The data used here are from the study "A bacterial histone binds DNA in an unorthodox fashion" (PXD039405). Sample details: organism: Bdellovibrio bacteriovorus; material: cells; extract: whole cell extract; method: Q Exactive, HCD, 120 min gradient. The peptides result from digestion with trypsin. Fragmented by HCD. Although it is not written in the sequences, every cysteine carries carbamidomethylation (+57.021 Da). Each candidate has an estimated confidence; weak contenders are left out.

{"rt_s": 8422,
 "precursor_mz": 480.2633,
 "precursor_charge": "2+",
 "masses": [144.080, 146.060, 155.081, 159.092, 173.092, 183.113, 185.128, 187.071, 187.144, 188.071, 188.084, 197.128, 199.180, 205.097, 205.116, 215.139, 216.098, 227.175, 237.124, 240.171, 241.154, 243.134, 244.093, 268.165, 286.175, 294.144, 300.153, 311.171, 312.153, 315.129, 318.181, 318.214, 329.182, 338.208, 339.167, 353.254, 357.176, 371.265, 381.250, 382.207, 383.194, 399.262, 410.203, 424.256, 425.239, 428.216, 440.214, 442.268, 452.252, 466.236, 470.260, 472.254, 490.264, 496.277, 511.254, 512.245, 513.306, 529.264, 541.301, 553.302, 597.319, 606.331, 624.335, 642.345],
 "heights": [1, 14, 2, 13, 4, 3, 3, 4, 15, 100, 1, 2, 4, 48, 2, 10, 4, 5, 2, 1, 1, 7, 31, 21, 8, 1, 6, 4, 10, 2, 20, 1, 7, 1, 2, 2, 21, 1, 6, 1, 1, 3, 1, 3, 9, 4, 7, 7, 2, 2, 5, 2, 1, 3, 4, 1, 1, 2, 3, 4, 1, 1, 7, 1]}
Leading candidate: GGELLATLW - fair, 65% / GGELLATIW - speculative, 30%
Explained peaks for the leading candidate: 205.097 y1; 244.093 b3; 357.176 b4; 268.165 internal LAT-H2O; 318.181 y2; 159.092 imm(W); 286.175 internal LAT; 329.182 a4; 442.268 a5; 624.335 b7-H2O; 300.153 internal GEL; 470.260 b5; 216.098 a3; 399.262 internal LLAT; 541.301 b6; 472.254 y4-H2O; 339.167 b4-H2O; 452.252 b5-H2O; 490.264 y4; 513.306 a6; 642.345 b7